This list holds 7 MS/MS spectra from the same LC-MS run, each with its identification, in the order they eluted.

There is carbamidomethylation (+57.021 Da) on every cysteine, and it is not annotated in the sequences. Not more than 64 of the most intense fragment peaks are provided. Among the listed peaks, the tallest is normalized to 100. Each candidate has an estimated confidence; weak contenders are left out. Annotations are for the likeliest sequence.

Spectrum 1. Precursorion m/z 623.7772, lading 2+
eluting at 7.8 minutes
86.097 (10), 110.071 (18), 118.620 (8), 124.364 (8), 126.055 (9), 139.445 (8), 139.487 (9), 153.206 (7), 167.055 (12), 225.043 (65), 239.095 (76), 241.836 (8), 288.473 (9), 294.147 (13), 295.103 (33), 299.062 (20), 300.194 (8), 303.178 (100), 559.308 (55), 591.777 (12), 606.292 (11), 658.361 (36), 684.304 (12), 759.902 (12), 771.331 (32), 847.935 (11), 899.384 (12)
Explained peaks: 303.178 is y2; 684.304 is y5; 771.331 is y6; 899.384 is y7; 591.777 is precursor-CH4SO++; 86.097 is immonium L/I; 110.071 is immonium H
Interpretation: ISM(ox)QSHEDQR
Estimated probability: 90%
Share of listed intensity explained: 32%; Measured neutral mass: 1245.540 Da

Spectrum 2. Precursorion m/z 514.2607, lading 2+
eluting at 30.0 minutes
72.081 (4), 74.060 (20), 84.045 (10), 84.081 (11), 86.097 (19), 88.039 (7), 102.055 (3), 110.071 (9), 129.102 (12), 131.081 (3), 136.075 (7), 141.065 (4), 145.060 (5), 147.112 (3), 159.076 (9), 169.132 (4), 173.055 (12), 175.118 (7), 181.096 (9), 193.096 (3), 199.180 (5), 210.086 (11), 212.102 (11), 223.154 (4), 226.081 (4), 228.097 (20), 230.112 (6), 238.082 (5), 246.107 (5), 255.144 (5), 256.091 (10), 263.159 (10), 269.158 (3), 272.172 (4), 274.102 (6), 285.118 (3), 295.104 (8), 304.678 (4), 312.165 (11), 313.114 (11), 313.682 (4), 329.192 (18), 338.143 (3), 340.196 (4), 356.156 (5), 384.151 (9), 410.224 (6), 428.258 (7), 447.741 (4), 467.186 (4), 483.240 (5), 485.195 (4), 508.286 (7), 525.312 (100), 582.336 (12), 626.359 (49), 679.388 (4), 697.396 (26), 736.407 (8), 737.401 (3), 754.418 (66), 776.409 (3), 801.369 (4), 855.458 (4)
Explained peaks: 175.118 is y1; 272.172 is y2; 329.192 is y3; 428.258 is y4; 525.312 is y5; 263.159 is y5++; 626.359 is y6; 313.682 is y6++; 697.396 is y7; 754.418 is y8; 855.458 is y9; 173.055 is b2; 274.102 is b3; 255.144 is y2-NH3; 312.165 is y3-NH3; 508.286 is y5-NH3; 304.678 is y6-H2O++; 679.388 is y7-H2O; 340.196 is y7-H2O++; 736.407 is y8-H2O; 447.741 is y10-H2O++; 256.091 is b3-H2O; 313.114 is b4-H2O; 384.151 is b5-H2O; 485.195 is b6-H2O; 88.039 is a1; 145.060 is a2; 246.107 is a3; 131.081 is internal-GT-CO; 141.065 is internal-GT-H2O; 159.076 is internal-GT; 212.102 is internal-TGA-H2O; 230.112 is internal-TGA; 72.081 is immonium V; 74.060 is immonium T
Interpretation: DGTGATPVGPR
Estimated probability: 99%
Share of listed intensity explained: 70%; Measured neutral mass: 1026.507 Da

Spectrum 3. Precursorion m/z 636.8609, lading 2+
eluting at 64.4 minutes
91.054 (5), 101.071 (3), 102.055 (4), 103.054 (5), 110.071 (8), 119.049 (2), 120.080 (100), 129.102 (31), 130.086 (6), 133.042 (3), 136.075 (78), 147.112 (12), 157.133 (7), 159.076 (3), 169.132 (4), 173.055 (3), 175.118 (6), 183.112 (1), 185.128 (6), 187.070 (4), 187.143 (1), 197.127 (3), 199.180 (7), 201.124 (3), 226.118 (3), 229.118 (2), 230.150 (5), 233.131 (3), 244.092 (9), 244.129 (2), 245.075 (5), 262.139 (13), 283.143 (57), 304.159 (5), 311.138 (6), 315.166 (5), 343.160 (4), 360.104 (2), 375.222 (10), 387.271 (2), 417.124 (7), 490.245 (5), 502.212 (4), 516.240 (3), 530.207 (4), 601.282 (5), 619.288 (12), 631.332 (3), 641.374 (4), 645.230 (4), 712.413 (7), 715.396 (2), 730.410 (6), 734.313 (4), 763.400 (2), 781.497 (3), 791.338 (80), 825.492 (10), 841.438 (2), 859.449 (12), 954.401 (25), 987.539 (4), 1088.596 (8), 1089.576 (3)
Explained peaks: 175.118 is y1; 387.271 is y3; 631.332 is y5; 730.410 is y6; 859.449 is y7; 987.539 is y8; 1088.596 is y9; 185.128 is b2; 841.438 is y7-H2O; 157.133 is a2; 102.055 is immonium E
Interpretation: AITKEVEDIVR
Estimated probability: 90%
Share of listed intensity explained: 9%; Measured neutral mass: 1271.707 Da

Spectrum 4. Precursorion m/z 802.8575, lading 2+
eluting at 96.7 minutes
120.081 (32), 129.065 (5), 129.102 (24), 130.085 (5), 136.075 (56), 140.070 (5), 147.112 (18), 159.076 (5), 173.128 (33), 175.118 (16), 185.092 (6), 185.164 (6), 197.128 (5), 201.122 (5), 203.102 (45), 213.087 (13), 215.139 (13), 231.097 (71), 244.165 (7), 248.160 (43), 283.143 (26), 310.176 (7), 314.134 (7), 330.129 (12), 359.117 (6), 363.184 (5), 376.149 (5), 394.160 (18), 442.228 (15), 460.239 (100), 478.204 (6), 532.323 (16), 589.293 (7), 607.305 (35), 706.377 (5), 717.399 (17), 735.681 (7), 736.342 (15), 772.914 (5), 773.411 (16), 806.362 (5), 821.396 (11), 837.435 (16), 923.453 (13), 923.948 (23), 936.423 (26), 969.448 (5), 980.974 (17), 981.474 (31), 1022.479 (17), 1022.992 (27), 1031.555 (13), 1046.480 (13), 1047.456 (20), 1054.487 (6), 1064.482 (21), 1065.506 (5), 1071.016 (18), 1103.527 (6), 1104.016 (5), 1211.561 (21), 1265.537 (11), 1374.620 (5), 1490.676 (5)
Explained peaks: 147.112 is y1; 248.160 is y2; 363.184 is y3; 460.239 is y4; 607.305 is y5; 706.377 is y6; 821.396 is y7; 936.423 is y8; 1064.482 is y9; 1211.561 is y10; 1374.620 is y11; 231.097 is b2; 394.160 is b3; 129.102 is y1-H2O; 130.085 is y1-NH3; 442.228 is y4-H2O; 589.293 is y5-H2O; 1046.480 is y9-H2O; 1047.456 is y9-NH3; 213.087 is b2-H2O; 376.149 is b3-H2O; 203.102 is a2; 314.134 is internal-PDT; 330.129 is internal-DDV; 359.117 is internal-QDD; 120.081 is immonium F; 136.075 is immonium Y
Interpretation: TEYFQDDVFPDTK
Estimated probability: 99%
Share of listed intensity explained: 59%; Measured neutral mass: 1603.700 Da

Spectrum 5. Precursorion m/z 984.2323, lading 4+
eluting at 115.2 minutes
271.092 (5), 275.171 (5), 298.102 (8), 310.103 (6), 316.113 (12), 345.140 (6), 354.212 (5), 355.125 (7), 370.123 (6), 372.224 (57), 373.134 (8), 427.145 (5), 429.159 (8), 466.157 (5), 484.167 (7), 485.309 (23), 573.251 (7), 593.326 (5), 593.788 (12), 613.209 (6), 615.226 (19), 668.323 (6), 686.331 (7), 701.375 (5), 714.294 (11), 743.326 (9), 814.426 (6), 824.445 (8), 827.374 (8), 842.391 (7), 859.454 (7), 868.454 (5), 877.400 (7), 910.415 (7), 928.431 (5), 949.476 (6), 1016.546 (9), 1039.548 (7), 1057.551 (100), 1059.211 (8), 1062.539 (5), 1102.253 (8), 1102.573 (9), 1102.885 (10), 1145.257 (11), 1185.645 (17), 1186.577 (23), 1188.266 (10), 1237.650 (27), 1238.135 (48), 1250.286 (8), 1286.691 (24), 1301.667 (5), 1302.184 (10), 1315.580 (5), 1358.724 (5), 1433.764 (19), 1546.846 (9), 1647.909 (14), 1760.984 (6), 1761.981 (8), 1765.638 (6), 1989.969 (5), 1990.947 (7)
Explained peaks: 275.171 is y3; 372.224 is y4; 485.309 is y5; 701.375 is y7; 859.454 is y9; 1057.551 is y11; 1185.645 is y12; 593.326 is y12++; 1286.691 is y13; 1433.764 is y14; 1546.846 is y15; 1647.909 is y16; 824.445 is y16++; 1760.984 is y17; 1237.650 is y24++; 1301.667 is y25++; 373.134 is b4; 354.212 is y4-H2O; 1039.548 is y11-H2O; 355.125 is b4-H2O; 484.167 is b5-H2O; 613.209 is b6-H2O; 1315.580 is b24-H2O++; 345.140 is a4; 298.102 is internal-EGE-H2O; 316.113 is internal-EGE; 429.159 is internal-PSED; 573.251 is internal-PTGTTD; 615.226 is internal-PSEDAD; 1761.981 is y17 13C
Interpretation: GEGEEEEETTQLKPSEDADVITLFTKPTGTTDLPAGK
Estimated probability: 90%
Share of listed intensity explained: 59%; Measured neutral mass: 3932.900 Da

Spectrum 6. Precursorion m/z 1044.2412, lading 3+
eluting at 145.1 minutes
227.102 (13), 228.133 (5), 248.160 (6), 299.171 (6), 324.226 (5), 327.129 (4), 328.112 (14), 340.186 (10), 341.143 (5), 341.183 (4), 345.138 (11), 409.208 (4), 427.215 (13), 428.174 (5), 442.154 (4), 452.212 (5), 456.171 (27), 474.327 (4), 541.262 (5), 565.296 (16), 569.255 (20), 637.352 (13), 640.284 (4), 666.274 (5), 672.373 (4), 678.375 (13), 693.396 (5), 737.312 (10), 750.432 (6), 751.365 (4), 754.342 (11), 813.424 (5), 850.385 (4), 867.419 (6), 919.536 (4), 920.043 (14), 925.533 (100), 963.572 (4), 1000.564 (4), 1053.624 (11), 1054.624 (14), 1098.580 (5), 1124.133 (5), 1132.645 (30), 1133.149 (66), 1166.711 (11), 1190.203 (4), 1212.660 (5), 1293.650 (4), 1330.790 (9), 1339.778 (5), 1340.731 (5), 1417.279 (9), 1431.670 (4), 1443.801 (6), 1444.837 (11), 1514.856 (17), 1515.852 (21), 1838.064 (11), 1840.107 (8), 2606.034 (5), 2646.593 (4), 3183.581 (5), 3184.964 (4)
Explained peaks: 248.160 is y2; 474.327 is y4; 925.533 is y8; 1053.624 is y9; 1166.711 is y10; 1443.801 is y12; 1514.856 is y13; 1838.064 is y16; 919.536 is y16++; 1132.645 is y20++; 299.171 is b3; 754.342 is b7; 867.419 is b8; 1293.650 is b12; 1124.133 is y20-NH3++; 737.312 is b7-NH3; 850.385 is b8-NH3; 324.226 is internal-PLI; 327.129 is internal-NPD; 328.112 is internal-PDD; 340.186 is internal-LPE; 427.215 is internal-PELS; 442.154 is internal-NPDD; 452.212 is internal-PPQE; 456.171 is internal-PDDQ; 565.296 is internal-PPQEI; 569.255 is internal-PDDQL; 637.352 is internal-PELSPL; 672.373 is internal-PLIANY; 678.375 is internal-PPQEII; 1054.624 is y9 13C; 1133.149 is y20++ 13C; 1515.852 is y13 13C
Interpretation: ALNPDDQLPELSPLIANYLKPPQEIITK
Estimated probability: 90%
Share of listed intensity explained: 73%; Measured neutral mass: 3129.702 Da

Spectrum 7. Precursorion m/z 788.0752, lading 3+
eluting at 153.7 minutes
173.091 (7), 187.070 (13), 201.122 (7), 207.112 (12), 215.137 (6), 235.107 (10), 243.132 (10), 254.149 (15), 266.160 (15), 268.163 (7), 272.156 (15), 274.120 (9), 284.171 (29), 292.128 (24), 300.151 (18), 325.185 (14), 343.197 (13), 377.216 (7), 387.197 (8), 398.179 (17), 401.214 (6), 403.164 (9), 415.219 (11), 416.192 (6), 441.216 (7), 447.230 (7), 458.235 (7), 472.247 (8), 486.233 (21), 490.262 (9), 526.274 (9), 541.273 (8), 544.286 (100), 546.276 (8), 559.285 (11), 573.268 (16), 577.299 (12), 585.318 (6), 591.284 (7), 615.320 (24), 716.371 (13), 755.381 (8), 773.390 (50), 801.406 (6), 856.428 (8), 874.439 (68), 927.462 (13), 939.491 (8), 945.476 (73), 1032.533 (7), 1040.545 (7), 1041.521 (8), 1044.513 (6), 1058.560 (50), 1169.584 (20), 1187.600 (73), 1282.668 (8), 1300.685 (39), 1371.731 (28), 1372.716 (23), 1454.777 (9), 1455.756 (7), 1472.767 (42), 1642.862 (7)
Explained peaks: 284.171 is y2; 447.230 is y3; 544.286 is y4; 615.320 is y5; 716.371 is y6; 773.390 is y7; 387.197 is y7++; 874.439 is y8; 945.476 is y9; 1058.560 is y10; 1187.600 is y11; 1300.685 is y12; 1371.731 is y13; 1472.767 is y14; 1642.862 is y16; 187.070 is b2; 300.151 is b3; 486.233 is b4; 573.268 is b5; 266.160 is y2-H2O; 526.274 is y4-H2O; 755.381 is y7-H2O; 856.428 is y8-H2O; 927.462 is y9-H2O; 1040.545 is y10-H2O; 1169.584 is y11-H2O; 1282.668 is y12-H2O; 1044.513 is b10-H2O; 272.156 is a3; 458.235 is a4; 173.091 is internal-TA; 207.112 is internal-SF-CO; 215.137 is internal-IT; 235.107 is internal-SF; 243.132 is internal-IE; 274.120 is internal-WS; 292.128 is internal-SFG; 343.197 is internal-GITA; 398.179 is internal-PYH; 415.219 is internal-TAIE
Interpretation: ADIWSFGITAIELATGTAPYHK
Estimated probability: 99%
Share of listed intensity explained: 81%; Measured neutral mass: 2361.204 Da

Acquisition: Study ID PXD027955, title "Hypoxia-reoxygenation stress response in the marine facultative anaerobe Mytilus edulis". In terms of species, the sample is from Mytilus edulis. The study tests how isolated mitochondria of the blue mussel respond to acute hypoxia-reoxygenation stress (10 min anoxia then 15 min reoxygenation) compared with normoxic controls. Enriched mitochondrial phosphoproteins were analysed by label-free LC-MS/MS in five biological replicates per condition. Recorded for this sample: material: digestive gland mitochondria; extract: phosphoprotein enrichment; treatment: hypoxia-reoxygenation (10 min anoxia, 15 min reoxygenation). The peptides come from proteins digested with trypsin. The measurements were made on Q Exactive.